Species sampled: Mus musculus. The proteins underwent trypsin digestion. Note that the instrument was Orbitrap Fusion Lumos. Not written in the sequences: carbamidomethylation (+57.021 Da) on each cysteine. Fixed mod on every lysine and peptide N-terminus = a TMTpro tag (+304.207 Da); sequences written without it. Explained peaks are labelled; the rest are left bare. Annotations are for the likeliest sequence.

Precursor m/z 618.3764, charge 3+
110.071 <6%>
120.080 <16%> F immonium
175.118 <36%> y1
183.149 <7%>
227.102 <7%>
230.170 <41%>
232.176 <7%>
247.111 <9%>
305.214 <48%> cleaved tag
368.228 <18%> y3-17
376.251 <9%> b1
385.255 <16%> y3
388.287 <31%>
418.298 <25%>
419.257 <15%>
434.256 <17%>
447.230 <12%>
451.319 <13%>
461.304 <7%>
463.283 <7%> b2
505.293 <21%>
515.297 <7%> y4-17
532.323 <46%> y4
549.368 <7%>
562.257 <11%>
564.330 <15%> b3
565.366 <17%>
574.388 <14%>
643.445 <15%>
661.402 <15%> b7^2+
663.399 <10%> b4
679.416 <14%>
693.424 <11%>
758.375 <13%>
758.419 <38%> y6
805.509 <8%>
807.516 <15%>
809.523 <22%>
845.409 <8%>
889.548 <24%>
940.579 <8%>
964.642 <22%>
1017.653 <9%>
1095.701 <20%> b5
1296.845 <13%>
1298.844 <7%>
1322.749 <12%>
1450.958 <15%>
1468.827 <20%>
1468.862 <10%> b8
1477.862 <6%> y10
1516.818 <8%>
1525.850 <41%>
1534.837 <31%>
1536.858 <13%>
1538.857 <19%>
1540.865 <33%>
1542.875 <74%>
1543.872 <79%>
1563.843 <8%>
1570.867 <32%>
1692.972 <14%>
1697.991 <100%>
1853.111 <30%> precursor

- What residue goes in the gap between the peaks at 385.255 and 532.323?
  Gap 147.068: phenylalanine (F), residue mass 147.068.

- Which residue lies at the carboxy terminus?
  Residue: arginine (R).

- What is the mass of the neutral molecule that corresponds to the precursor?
  The m/z less the proton mass (1.00728), all multiplied by 3, is 1852.107 Da.

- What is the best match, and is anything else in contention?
  - ASTVKPEFPLR [almost certain]